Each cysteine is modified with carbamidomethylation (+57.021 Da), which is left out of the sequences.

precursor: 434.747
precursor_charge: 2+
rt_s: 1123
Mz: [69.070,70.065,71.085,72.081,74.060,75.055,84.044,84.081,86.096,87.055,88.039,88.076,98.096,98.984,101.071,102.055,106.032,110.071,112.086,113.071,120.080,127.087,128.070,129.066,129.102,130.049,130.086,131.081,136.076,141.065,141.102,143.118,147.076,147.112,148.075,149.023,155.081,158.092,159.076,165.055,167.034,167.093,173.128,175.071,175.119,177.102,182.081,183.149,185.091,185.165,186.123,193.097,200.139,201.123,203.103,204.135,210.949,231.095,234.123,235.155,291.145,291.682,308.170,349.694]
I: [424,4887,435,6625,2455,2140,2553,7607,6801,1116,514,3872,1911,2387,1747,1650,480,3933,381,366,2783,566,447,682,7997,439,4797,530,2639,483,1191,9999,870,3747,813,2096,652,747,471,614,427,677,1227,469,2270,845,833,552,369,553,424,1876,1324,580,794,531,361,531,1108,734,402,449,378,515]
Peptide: no reliable match

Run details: Conditions of this sample: genotype: wild type. Enzymatic digestion was performed using trypsin. MS2 fragmentation method: HCD.